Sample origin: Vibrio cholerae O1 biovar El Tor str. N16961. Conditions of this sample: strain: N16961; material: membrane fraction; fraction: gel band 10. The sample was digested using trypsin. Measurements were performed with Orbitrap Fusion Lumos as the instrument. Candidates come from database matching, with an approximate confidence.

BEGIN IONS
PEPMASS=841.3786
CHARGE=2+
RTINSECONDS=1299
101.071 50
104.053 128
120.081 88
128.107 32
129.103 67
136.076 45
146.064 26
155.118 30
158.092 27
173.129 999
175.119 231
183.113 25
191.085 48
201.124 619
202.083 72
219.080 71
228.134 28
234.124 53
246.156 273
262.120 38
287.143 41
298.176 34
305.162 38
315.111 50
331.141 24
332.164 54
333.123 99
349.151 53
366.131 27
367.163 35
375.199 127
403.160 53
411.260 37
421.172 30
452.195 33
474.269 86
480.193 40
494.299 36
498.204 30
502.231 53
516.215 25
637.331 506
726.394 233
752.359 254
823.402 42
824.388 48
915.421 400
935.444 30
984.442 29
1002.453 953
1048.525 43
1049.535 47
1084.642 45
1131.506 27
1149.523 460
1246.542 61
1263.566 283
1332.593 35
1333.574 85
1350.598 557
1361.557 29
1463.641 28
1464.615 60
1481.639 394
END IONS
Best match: TVMSNFSYDYVEAR, 99%
Mods: none; Error: -1.6 ppm; Intensity explained: 86%; Source protein: Outer membrane protein beta-barrel domain-containing protein (VC_1154, Q9KSV2)
Peak assignments: a2 at 173.129, y8 at 1002.453, b2 at 201.124, y11 at 1350.598, y5 at 637.331, y9 at 1149.523, y7 at 915.421, y12 at 1481.639, y10 at 1263.566, y2 at 246.156, y6 at 752.359, y1 at 175.119, imm. M at 104.053, y3 at 375.199, internal-MSN at 333.123, imm. F at 120.081, y4 at 474.269, y11-NH3 at 1333.574, internal-SN at 202.083, internal-MS at 219.080, y10-NH3 at 1246.542, y12-NH3 at 1464.615, b3 at 332.164, internal-SNF at 349.151, internal-NF-CO at 234.124, internal-MSN-H2O at 315.111, internal-MS-CO at 191.085, imm. Y at 136.076, internal-MSNF at 480.193, internal-NF at 262.120, y11-H2O at 1332.593, y8-H2O at 984.442, y12-H2O at 1463.641, y9-H2O at 1131.506, y1-NH3 at 158.092, internal-SYD at 366.131, b5-NH3 at 516.215, b2-H2O at 183.113, internal-SNF-H2O at 331.141